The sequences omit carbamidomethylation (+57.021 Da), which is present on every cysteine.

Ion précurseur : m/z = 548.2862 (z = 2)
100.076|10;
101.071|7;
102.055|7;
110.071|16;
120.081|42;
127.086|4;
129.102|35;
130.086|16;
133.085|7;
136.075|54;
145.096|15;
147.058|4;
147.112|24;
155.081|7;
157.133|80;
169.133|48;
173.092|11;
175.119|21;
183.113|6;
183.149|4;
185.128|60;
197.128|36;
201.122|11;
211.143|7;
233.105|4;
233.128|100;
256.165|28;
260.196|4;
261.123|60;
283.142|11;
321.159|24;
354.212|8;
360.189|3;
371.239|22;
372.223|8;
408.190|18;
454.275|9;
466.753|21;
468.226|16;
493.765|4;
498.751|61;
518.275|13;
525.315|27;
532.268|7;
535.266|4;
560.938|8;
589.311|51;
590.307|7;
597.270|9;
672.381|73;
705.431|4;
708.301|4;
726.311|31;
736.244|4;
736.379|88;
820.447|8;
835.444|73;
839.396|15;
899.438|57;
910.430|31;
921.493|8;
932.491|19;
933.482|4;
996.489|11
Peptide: VPYFAM[Oxidation]PVR [0.99]
Elemental formula: C52H78N12O12S
Explained intensity: 51%
Protein: Ciliary microtubule inner protein 2C (CIMIP2C, A6NJV1)
Taxon: Homo sapiens
Annotated peaks:
100.076|10 "n/a";
101.071|7 "n/a";
102.055|7 "n/a";
110.071|16 "n/a";
120.081|42 "F immonium";
127.086|4 "n/a";
129.102|35 "n/a";
130.086|16 "n/a";
133.085|7 "n/a";
136.075|54 "Y immonium";
145.096|15 "n/a";
147.058|4 "n/a";
147.112|24 "n/a";
155.081|7 "n/a";
157.133|80 "n/a";
169.133|48 "a2";
173.092|11 "n/a";
175.119|21 "y1";
183.113|6 "n/a";
183.149|4 "n/a";
185.128|60 "n/a";
197.128|36 "b2";
201.122|11 "n/a";
211.143|7 "n/a";
233.105|4 "n/a";
233.128|100 "n/a";
256.165|28 "n/a";
260.196|4 "n/a";
261.123|60 "n/a";
283.142|11 "n/a";
321.159|24 "n/a";
354.212|8 "y3-NH3";
360.189|3 "b3";
371.239|22 "y3";
372.223|8 "n/a";
408.190|18 "int PYF";
454.275|9 "y4-CH4SO";
466.753|21 "y8-CH4SO²⁺";
468.226|16 "n/a";
493.765|4 "n/a";
498.751|61 "y8²⁺";
518.275|13 "y4";
525.315|27 "y5-CH4SO";
532.268|7 "n/a";
535.266|4 "n/a";
560.938|8 "n/a";
589.311|51 "y5";
590.307|7 "n/a";
597.270|9 "n/a";
672.381|73 "y6-CH4SO";
705.431|4 "n/a";
708.301|4 "n/a";
726.311|31 "n/a";
736.244|4 "n/a";
736.379|88 "y6";
820.447|8 "n/a";
835.444|73 "y7-CH4SO";
839.396|15 "n/a";
899.438|57 "y7";
910.430|31 "n/a";
921.493|8 "n/a";
932.491|19 "y8-CH4SO";
933.482|4 "n/a";
996.489|11 "y8"

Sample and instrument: Organism of origin: Homo sapiens. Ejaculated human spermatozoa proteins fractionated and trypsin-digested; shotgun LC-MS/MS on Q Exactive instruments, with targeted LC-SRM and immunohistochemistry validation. Sample details: material: ejaculated spermatozoa. Protease for the digest: trypsin. The technique used to fragment the peptides was HCD.